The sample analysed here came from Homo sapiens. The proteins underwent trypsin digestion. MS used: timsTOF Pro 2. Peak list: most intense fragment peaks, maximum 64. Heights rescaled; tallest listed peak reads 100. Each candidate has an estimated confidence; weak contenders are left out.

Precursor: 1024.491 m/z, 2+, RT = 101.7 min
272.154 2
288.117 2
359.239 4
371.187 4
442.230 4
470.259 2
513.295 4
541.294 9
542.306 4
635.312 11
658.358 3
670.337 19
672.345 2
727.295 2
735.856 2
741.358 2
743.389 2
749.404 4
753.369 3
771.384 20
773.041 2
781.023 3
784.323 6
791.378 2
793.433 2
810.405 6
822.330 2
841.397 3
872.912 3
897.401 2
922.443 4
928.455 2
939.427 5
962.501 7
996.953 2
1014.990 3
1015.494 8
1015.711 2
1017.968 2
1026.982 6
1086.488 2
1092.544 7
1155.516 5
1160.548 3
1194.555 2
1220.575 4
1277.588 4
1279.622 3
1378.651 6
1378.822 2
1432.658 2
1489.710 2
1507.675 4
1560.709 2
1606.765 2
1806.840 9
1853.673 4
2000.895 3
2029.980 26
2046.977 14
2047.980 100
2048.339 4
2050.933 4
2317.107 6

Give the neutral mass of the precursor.
2046.967 Da, which is the difference m/z − 1.00728 multiplied by 2.

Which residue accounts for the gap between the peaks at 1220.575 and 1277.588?
The spacing of 57.013 matches glycine (G), whose residue mass is 57.021.

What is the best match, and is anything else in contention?
AVAEAVETGEEDVIM(ox)EALR
How sure: 99%
Also possible: none

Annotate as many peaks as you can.
2047.980 prec, 771.384 b8, 670.337 b7, 635.312 y5, 1806.840 y16, 541.294 b6, 1015.494 prec-H2O++, 962.501 y8, 810.405 b9-H2O, 1378.651 y12, 939.427 y17++, 1507.675 y13, 1220.575 y10, 442.230 b5, 371.187 b4, 1277.588 y11, 359.239 y3, 753.369 b8-H2O, 288.117 ETG internal, 1606.765 y14, 1489.710 y13-H2O, 1086.488 b11, 1560.709 b15, 743.389 a8

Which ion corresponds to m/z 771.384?
m/z 771.384 is labelled b8, which refers to the first 8 residues (AVAEAVET), charge 1+.

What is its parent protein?
Chaperone Ric-8A (RIC8A, Q9NPQ8), residues 5 to 23.

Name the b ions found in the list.
b4, b5, b6, b7, b8, b11 and b15.

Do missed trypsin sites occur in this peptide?
Zero.